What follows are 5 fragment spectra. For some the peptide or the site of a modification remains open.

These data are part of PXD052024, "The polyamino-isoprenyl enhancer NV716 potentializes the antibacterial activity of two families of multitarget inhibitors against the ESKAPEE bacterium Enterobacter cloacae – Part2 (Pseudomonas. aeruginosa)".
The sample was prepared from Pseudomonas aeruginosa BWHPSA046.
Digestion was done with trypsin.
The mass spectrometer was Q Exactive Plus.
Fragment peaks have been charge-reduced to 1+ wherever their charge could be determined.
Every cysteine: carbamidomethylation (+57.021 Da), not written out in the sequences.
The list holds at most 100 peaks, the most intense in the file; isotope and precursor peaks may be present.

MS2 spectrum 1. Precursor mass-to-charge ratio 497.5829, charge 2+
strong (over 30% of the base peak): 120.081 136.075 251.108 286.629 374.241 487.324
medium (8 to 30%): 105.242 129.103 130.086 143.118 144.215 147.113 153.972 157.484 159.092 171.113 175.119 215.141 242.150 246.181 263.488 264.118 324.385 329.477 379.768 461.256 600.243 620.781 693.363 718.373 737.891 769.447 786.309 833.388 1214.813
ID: unassigned

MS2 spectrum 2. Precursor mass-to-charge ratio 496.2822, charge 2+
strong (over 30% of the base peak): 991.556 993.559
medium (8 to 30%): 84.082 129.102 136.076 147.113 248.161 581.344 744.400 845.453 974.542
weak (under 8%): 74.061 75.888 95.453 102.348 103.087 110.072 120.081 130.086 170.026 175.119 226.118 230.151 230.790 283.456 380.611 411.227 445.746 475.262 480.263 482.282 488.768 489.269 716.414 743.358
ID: unknown

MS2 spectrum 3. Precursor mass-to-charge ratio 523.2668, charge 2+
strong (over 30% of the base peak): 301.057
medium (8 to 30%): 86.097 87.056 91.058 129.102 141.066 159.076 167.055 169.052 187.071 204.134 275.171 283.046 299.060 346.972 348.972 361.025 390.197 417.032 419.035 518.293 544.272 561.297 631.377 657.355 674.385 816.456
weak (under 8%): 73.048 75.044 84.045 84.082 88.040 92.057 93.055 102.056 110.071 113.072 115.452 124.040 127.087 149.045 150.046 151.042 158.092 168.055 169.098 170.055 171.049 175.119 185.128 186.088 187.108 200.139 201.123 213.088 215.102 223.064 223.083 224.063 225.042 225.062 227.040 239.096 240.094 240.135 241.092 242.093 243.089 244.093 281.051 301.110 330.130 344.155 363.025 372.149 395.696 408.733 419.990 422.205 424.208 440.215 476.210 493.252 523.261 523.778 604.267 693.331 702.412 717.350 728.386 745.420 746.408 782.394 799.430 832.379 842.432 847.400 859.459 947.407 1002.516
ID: EGNNLIETR
Reliability: 65%
Other contenders: -
Fragment annotation:
159.076,a2
187.071,b2
631.377,y5
87.056,imm. N
518.293,y4
86.097,imm. L/I
301.110,b3
859.459,y7
842.432,y7-17
158.092,y1-17
745.420,y6
102.056,a1
175.119,y1
84.045,imm. E-18

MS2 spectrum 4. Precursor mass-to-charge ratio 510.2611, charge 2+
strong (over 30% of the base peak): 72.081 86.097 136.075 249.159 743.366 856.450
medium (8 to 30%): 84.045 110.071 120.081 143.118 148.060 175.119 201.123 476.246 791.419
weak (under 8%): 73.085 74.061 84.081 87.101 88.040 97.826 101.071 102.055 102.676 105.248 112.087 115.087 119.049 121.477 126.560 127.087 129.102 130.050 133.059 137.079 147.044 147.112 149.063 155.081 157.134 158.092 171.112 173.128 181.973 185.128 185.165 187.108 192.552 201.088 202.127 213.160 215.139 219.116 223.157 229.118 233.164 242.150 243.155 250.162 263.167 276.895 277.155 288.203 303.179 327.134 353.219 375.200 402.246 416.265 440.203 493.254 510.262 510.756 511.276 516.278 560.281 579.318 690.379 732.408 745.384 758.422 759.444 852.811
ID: none found

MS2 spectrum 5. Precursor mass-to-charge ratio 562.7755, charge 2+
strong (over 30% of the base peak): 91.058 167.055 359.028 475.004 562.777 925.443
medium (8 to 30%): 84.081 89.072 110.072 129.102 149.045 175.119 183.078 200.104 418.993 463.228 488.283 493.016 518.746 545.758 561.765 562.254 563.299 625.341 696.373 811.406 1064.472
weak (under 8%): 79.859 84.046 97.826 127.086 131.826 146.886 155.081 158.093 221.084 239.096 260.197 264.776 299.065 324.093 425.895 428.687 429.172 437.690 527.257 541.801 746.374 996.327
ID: AQNDAHALER
Reliability: 99%
Other contenders: -
Intensity explained: 36%
Fragment annotation:
925.443,y8
562.777,p^2
696.373,y6
175.119,y1
200.104,b2
110.072,imm. H
625.341,y5
488.283,y4
183.078,b2-17
518.746,y9-17^2
811.406,y7
463.228,y8^2
429.172,b4
158.093,y1-17
527.257,y9^2
84.046,imm. E-18